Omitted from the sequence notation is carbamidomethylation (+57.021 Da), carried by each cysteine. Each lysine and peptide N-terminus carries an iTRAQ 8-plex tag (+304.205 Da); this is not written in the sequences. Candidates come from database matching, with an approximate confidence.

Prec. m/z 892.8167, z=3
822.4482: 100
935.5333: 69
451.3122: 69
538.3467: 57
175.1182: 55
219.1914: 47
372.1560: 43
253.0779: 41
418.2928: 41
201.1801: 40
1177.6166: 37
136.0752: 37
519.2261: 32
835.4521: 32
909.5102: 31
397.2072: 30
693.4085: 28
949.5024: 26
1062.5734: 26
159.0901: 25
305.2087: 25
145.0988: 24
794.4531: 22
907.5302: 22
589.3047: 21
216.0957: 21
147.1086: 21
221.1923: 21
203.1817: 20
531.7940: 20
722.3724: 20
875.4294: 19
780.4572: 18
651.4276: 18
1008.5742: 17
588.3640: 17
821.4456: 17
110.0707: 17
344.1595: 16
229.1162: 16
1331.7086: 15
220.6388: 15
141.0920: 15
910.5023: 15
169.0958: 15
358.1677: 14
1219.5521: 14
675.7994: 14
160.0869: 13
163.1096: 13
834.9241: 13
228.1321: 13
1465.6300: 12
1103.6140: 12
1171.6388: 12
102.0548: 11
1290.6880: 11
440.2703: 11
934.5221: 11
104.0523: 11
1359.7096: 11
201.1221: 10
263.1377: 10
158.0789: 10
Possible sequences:
1. LCSGLNLDLSQYVEELSK	99%
Share of listed intensity explained: 32%
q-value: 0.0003
Organism: Penaeus vannamei
Fragment matches:
451.31	y1+
538.35	y2+
418.29	b1+
1177.62	b8+
136.08	Imm-Y
835.45	b5+
909.51	y5+
949.50	b6+
1062.57	b7+
305.21	whole tag
722.37	b4+
780.46	y4+
651.43	y3+
1008.57	y6+
1171.64	y7+
102.05	Imm-E
1290.69	b9+
1359.71	b10-H2O+

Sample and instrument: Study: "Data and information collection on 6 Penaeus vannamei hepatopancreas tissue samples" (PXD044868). Source species: Penaeus vannamei. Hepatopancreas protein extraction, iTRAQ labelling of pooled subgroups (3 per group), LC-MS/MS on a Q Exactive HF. Sample details: material: hepatopancreas; treatment: white spot syndrome virus infection; time: 12 h post infection. The protease used was trypsin. MS used: Q Exactive HF.